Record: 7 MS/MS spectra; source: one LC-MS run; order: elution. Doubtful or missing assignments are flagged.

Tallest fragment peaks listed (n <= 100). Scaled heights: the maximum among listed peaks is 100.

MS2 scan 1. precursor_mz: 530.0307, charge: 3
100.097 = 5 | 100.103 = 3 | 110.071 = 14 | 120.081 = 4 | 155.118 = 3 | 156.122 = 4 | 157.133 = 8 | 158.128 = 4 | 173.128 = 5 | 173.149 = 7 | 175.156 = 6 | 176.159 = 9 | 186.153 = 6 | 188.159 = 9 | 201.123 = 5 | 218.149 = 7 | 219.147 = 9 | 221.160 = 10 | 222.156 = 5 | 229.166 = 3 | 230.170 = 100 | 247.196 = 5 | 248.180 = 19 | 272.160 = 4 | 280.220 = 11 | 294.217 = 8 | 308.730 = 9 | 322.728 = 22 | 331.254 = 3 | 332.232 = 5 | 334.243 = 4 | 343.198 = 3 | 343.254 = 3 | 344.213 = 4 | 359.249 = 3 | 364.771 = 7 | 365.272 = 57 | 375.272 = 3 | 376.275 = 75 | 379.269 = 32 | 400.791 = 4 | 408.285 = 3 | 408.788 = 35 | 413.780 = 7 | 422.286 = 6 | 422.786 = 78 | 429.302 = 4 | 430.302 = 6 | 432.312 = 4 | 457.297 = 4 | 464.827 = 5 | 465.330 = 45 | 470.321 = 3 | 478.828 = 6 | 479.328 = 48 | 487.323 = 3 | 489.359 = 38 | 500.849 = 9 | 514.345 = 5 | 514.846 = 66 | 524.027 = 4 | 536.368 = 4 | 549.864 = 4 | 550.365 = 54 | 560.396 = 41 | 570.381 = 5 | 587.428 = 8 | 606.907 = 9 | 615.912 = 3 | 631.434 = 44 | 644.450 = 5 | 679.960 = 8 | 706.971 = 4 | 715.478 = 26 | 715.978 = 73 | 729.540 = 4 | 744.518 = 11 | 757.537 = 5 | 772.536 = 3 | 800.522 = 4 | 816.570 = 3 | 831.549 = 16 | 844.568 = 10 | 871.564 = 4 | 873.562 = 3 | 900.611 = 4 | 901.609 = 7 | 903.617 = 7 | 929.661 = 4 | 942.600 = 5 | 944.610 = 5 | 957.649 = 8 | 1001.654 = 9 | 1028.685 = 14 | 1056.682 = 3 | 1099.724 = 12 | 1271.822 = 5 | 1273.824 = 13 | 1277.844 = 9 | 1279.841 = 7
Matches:
1. (+229.16)-K(+229.16)SVALAAIK(+229.16) (confidence 0.75)
Fragment assignments: y1 376.275, y2 489.359, y3 560.396, y4 631.434, y5 744.518, y6^2+ 408.285, y8 1001.654, b1 587.428, b1^2+ 294.217, b4 844.568, b4^2+ 422.786, b5 957.649, b5^2+ 479.328, b6 1028.685, b6^2+ 514.846, b7 1099.724, b7^2+ 550.365, b8^2+ 606.907, y1-17 359.249, b4-18^2+ 413.780, b5-18^2+ 470.321, a4 816.570, p-18^3+ 524.027, cleaved tag 230.170

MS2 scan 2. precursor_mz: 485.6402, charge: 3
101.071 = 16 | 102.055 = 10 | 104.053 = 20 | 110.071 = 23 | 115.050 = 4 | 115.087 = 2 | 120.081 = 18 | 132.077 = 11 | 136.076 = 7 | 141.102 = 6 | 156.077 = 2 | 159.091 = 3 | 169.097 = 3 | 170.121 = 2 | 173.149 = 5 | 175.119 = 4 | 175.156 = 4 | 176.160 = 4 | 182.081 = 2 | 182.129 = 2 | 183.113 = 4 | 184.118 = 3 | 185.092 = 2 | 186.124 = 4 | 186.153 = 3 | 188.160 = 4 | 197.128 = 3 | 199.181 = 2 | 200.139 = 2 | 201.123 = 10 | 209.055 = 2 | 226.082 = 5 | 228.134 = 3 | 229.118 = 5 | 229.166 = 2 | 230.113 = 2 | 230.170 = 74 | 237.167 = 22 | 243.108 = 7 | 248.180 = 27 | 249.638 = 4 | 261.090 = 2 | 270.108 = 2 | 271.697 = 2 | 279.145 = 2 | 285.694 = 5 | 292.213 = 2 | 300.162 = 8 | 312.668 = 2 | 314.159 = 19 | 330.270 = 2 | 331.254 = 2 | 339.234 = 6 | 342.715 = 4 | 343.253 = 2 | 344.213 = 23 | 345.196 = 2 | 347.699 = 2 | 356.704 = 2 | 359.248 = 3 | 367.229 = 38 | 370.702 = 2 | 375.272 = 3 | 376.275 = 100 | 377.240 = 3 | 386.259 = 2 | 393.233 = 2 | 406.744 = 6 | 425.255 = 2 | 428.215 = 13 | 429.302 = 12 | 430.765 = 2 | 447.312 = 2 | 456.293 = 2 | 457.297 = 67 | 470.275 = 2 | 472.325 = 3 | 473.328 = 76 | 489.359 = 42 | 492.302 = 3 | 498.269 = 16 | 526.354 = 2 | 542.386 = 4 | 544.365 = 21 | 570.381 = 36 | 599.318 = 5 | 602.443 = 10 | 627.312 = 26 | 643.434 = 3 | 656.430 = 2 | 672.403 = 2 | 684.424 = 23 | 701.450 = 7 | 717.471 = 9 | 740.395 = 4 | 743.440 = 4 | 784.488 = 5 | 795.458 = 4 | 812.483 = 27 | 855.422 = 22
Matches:
1. (+229.16)-NLLNQVAPK(+229.16) (confidence 0.99)
Mods: a TMT 6/10/11-plex tag on the N-terminus and a TMT 6/10/11-plex tag on K9 | Formula: C60[13C]8H117N15[15N]2O17
Fragment assignments: y1 376.275, y2 473.328, y2^2+ 237.167, y3 544.365, y4 643.434, b1 344.213, b2 457.297, b3 570.381, b4 684.424, b5 812.483, y1-17 359.248, y3-18 526.354, b5-17 795.458, a2 429.302, a3 542.386, a4 656.430, a5 784.488, int. AP-28 141.102, int. AP 169.097, int. LN-28 200.139, int. LN 228.134, int. NQ 243.108, immonium Q 101.071, cleaved tag 230.170

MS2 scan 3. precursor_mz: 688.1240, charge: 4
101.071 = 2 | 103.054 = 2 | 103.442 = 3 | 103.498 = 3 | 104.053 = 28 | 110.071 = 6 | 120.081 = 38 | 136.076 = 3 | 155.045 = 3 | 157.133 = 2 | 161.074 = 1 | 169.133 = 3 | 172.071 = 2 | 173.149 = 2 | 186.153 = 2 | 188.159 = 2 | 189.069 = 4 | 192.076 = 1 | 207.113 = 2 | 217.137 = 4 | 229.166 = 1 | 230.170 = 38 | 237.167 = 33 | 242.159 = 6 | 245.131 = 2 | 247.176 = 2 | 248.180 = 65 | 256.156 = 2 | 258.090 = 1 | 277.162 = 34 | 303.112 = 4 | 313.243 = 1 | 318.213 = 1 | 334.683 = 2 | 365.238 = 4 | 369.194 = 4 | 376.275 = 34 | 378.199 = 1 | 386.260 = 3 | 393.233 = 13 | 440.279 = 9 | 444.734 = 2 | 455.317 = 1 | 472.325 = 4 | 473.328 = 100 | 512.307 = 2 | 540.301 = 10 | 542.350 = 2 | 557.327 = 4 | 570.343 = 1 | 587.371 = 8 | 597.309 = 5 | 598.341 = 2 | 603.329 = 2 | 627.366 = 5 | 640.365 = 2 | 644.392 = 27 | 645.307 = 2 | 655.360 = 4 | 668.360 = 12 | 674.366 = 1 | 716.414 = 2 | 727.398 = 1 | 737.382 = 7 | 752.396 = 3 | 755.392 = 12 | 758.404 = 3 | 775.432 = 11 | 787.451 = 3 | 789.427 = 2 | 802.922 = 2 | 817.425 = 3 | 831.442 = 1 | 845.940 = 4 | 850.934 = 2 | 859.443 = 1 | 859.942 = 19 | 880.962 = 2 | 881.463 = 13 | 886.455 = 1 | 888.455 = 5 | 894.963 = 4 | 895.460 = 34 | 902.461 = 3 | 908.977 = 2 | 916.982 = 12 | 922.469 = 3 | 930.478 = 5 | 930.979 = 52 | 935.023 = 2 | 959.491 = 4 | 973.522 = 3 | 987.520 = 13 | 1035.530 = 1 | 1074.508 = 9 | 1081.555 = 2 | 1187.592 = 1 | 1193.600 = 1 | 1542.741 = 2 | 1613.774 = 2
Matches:
1. (+229.16)-YFK(+229.16)AFGDLSTN(+0.98)AAIM(+15.99)GNPK(+229.16) (confidence 0.65)
2. (+229.16)-YFK(+229.16)AFGDLSTNAAIM(+15.99)GNPK(+229.16) picked at isotope +1 (confidence 0.10)
Fragment assignments (first sequence): y1 376.275, y2 473.328, y2^2+ 237.167, y3 587.371, y4 644.392, b1 393.233, b2 540.301, y2-18 455.317, y3-17 570.343, y4-17 627.366, b3-18^2+ 440.279, a1 365.238, a2 512.307, immonium M 104.053, immonium F 120.081, immonium Y 136.076, cleaved tag 230.170

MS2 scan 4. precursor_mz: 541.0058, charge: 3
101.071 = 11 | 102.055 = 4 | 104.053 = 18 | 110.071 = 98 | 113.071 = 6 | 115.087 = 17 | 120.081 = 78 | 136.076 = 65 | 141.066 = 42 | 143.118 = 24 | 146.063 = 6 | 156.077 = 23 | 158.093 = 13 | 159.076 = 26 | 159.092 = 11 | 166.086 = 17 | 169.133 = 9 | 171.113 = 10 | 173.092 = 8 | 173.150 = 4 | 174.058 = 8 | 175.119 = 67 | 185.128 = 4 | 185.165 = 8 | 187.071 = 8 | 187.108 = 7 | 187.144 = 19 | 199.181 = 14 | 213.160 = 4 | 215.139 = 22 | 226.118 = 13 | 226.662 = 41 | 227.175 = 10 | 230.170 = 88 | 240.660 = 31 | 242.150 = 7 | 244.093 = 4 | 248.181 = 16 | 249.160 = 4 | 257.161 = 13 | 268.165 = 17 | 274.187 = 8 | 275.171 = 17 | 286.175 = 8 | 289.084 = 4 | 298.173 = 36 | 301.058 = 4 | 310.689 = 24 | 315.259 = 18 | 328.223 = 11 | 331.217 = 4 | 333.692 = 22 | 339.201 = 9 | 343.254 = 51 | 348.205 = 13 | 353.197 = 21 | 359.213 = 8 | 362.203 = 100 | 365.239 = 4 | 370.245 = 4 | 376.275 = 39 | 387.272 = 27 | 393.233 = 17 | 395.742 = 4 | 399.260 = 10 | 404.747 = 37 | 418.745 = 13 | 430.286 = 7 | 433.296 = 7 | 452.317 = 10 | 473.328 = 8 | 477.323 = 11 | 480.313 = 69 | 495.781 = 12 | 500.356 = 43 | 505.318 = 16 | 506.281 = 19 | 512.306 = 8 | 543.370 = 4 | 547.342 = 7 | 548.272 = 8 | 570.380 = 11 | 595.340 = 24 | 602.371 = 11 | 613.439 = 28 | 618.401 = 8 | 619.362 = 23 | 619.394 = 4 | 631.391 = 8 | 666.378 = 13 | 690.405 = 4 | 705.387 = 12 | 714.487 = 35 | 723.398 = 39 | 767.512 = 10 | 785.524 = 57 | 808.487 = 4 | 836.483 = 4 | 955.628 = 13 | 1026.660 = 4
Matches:
1. (+229.16)-LHN(+0.98)AGIATLLLVR (confidence 0.99)
Mods: a TMT 6/10/11-plex tag on the N-terminus and deamidation on N3 | Formula: C71[13C]4H130N19[15N]O19
Fragment assignments: y1 175.119, y2 274.187, y3 387.272, y4 500.356, y5 613.439, y6 714.487, y7 785.524, y9 955.628, y10 1026.660, b1 343.254, b2 480.313, b2^2+ 240.660, b3 595.340, b3^2+ 298.173, b4 666.378, b4^2+ 333.692, b5 723.398, b5^2+ 362.203, b6 836.483, b6^2+ 418.745, y1-17 158.093, y2-17 257.161, y3-17 370.245, y7-18 767.512, y10-17^2+ 505.318, b5-18 705.387, b5-18^2+ 353.197, b8-18^2+ 495.781, a1 315.259, a2 452.317, a6 808.487, int. GI-28 143.118, int. N(+0.98)A-28 159.076, int. GI 171.113, int. AT 173.092, int. IA 185.128, int. LV-28 185.165, int. N(+0.98)A 187.071, int. TL-28 187.144, int. LL-28 199.181, int. LV 213.160, int. TL 215.139, int. LL 227.175, int. AGI 242.150, int. N(+0.98)AG 244.093, int. IAT-18 268.165, int. IAT 286.175, int. TLL 328.223, int. IATL 399.260, immonium H 110.071, cleaved tag 230.170

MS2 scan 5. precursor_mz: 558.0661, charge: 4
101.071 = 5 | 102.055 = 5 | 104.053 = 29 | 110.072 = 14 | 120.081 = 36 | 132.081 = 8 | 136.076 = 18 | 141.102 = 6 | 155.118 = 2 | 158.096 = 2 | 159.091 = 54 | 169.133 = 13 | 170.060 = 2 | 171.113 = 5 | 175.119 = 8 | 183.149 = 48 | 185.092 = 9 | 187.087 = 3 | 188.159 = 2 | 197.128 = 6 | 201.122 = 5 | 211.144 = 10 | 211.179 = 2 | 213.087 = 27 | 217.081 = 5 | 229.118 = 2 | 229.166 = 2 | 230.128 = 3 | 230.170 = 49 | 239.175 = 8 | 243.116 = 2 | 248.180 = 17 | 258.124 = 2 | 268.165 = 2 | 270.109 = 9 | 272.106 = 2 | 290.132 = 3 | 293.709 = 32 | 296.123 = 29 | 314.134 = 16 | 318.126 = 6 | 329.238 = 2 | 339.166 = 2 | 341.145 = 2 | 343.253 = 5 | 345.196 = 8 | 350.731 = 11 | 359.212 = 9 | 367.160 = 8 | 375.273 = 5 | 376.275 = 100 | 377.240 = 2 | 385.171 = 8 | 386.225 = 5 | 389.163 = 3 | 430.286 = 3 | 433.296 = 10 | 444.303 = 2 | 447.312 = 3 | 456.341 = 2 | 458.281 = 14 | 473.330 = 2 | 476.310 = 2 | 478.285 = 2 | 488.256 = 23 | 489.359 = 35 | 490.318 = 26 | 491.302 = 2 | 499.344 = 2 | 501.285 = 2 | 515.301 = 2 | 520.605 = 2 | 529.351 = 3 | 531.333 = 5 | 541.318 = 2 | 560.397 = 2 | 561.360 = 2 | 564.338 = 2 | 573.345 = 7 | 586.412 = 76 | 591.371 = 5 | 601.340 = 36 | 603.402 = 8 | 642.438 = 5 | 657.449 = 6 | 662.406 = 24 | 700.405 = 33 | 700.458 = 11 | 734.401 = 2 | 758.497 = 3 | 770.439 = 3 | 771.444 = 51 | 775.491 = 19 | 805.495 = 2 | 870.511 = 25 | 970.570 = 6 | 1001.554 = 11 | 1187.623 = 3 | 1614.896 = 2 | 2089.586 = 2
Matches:
1. (+229.16)-EELVAVMWAPDTAPIK(+229.16) picked at isotope +1 (confidence 0.99)
Mods: a TMT 6/10/11-plex tag on the N-terminus and a TMT 6/10/11-plex tag on K16 | Formula: C97[13C]8H168N20[15N]2O28S
Fragment assignments: y1 376.275, y2 489.359, y3 586.412, y3^2+ 293.709, y4 657.449, y5 758.497, y7 970.570, b1 359.212, b2 488.256, b3 601.340, b4 700.405, b5 771.444, b6 870.511, b7 1001.554, b8 1187.623, a3 573.345, int. VA 171.113, int. PI-28 183.149, int. PD-28 185.092, int. PI 211.144, int. PD 213.087, int. DT 217.081, int. WA-28 230.128, int. WA 258.124, int. MW-28 290.132, int. PDT-18 296.123, int. PDT 314.134, int. MW 318.126, int. APDT 385.171, int. MWA 389.163, immonium E 102.055, immonium M 104.053, immonium W 159.091, cleaved tag 230.170

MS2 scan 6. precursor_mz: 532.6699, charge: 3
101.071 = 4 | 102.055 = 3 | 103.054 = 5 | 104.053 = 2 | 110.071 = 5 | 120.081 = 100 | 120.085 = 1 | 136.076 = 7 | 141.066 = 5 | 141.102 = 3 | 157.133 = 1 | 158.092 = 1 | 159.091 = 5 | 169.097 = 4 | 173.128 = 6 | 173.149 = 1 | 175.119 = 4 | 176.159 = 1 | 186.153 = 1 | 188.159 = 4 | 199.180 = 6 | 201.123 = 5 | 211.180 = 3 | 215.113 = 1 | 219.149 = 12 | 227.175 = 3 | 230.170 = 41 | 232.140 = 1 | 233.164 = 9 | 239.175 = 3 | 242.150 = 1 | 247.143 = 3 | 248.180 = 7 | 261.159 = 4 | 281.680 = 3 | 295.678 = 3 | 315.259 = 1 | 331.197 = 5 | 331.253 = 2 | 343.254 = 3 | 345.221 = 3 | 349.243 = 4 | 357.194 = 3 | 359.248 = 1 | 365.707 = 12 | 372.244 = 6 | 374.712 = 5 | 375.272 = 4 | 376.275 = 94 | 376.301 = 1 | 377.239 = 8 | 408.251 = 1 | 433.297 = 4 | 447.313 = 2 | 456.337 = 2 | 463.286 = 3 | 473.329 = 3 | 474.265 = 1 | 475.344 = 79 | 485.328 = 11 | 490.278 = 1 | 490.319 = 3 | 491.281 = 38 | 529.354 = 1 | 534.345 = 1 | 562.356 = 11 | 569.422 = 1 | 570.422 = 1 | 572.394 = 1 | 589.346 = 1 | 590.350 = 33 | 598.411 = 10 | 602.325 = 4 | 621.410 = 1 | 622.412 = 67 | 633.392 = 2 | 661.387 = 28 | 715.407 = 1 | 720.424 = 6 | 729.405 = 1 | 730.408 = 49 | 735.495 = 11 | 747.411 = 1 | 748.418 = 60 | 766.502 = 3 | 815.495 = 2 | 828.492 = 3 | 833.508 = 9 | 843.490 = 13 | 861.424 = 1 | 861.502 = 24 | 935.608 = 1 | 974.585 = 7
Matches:
1. (+229.16)-FNVASLLFVK(+229.16) (confidence 0.99)
Mods: a TMT 6/10/11-plex tag on the N-terminus and a TMT 6/10/11-plex tag on K10 | Formula: C72[13C]8H128N14[15N]2O17
Fragment assignments: y1 376.275, y2 475.344, y3 622.412, y4 735.495, y6 935.608, b1 377.239, b2 491.281, b3 590.350, b4 661.387, b5 748.418, b6 861.502, b7 974.585, y1-17 359.248, b5-18 730.408, b6-18 843.490, a1 349.243, a2 463.286, a3 562.356, a4 633.392, a5 720.424, a6 833.508, int. SL-28 173.128, int. LL-28 199.180, int. SL 201.123, int. FV-28 219.149, int. LL 227.175, int. LF-28 233.164, int. FV 247.143, int. LF 261.159, immonium F 120.081, cleaved tag 230.170

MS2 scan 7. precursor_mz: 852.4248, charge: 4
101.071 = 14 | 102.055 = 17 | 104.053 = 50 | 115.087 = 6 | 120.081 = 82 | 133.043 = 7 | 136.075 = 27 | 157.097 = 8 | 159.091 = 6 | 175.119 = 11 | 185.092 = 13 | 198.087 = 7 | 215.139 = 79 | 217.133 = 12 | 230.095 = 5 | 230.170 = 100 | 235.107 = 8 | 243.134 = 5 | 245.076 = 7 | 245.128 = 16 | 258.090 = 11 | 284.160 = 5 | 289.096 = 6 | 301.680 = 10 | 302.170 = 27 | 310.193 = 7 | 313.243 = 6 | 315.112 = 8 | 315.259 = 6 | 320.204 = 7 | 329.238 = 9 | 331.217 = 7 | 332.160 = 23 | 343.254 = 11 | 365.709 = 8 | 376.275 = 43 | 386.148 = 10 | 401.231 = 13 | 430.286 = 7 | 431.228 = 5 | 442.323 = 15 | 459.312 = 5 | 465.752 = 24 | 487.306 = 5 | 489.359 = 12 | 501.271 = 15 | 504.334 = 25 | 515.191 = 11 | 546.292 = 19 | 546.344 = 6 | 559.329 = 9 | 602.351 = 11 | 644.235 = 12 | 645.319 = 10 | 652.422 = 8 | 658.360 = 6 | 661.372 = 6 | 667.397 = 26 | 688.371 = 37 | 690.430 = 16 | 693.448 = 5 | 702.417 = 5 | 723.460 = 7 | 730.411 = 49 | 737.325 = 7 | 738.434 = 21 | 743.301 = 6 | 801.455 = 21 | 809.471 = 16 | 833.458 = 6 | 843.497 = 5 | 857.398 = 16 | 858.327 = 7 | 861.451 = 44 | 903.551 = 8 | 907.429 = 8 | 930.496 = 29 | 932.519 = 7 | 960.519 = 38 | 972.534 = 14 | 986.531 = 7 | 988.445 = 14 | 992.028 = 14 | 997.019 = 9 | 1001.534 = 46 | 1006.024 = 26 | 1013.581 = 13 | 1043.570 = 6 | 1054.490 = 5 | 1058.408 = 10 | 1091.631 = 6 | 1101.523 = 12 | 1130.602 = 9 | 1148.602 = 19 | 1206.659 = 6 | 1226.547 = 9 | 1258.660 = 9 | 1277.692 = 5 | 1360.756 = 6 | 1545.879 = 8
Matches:
1. (+229.16)-VLC(+57.02)QMVP(+15.99)C(+57.02)GAEEVDEAIQSAYAAYQK(+229.16) picked at isotope +2 (confidence 0.99)
Mods: a TMT 6/10/11-plex tag on the N-terminus, carbamidomethylation on C3, oxidation on P7, carbamidomethylation on C8 and a TMT 6/10/11-plex tag on K26 | Formula: C141[13C]8H236N34[15N]2O48S3
Fragment assignments: y1 376.275, y2 504.334, y3 667.397, y4 738.434, y5 809.471, y6 972.534, y7 1043.570, y8 1130.602, y9 1258.660, b1 329.238, b2 442.323, b3 602.351, b4 730.411, b5 861.451, b6 960.519, y2-17 487.306, a4 702.417, a5 833.458, a6 932.519, int. C(+57.02)GA 289.096, immonium Q 101.071, immonium E 102.055, immonium M 104.053, immonium C(cam) 133.043, immonium Y 136.075, cleaved tag 230.170

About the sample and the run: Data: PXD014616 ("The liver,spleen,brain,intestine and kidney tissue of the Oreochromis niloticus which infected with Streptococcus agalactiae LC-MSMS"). Source species: Oreochromis niloticus niloticus. Experimental condition: fraction: 10. The proteins were cleaved with trypsin. MS/MS on Q Exactive, fragmentation by HCD.